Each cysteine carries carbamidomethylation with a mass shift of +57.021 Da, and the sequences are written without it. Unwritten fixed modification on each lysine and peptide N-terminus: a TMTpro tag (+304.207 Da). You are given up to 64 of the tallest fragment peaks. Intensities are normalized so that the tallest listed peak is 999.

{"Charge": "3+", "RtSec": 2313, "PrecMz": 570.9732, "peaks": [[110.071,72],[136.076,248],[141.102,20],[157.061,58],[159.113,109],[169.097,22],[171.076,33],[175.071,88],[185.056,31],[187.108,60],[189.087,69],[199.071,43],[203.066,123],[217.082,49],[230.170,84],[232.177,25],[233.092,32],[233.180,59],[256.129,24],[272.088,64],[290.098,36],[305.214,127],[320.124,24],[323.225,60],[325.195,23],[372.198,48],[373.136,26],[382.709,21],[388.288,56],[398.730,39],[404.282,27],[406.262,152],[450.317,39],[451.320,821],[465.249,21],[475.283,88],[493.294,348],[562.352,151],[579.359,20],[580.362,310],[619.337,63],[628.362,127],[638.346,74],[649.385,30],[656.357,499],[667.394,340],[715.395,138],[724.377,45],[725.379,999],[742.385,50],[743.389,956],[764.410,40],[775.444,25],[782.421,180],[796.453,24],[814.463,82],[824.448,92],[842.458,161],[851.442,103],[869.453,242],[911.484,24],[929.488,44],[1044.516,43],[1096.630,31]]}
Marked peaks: y1 +K 451.320, y2 +E 580.362, y3 +S 667.394, y4 +D 782.421, y5 +S 869.453, b1 +T 406.262, b2 +S 493.294, b3 +Y 656.357, b4 +S 743.389, b5 +V 842.458, b6 +S 929.488, b7 +D 1044.516, y2-H2O 562.352, y3-H2O 649.385, y3-H2O^2+ 325.195, y4-H2O 764.410, y4-H2O^2+ 382.709, y5-H2O 851.442, b2-H2O 475.283, b3-H2O 638.346, b4-H2O 725.379, b5-H2O 824.448, b6-H2O 911.484, a3 628.362, a4 715.395, a5 814.463, internal SV-CO 159.113, internal SV-H2O 169.097, internal SD-CO 175.071, internal SD-H2O 185.056, internal SV 187.108, internal SE-CO 189.087, internal SE-H2O 199.071, internal SD 203.066, internal SE 217.082, internal SDS-H2O 272.088, internal SDS 290.098, Y immonium 136.076, whole tag 305.214
Ranking: {"TSYSVSDSEK": "high"}
PTMs: only the fixed ones
Chemical formula: C61[13C]14H121N13[15N]4O27
Backbone bonds with an ion: 9 of 9
Protein: Cathepsin B (Ctsb, P00787)
Protein's organism: Rattus norvegicus
Observed mass: 1709.898 Da
Peptide ends: one end was not made by the enzyme
Order not fixed by the main ion series: none

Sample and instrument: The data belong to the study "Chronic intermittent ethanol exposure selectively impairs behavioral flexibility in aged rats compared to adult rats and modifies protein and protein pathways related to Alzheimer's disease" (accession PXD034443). The sample analysed here came from Rattus norvegicus. Recorded for this sample: material: hippocampus; time: aged (70 weeks old at start); tmt mix: ethanol gavage and water gavage rats; fraction: 21. Digest: trypsin. The mass spectrometer was Q Exactive HF.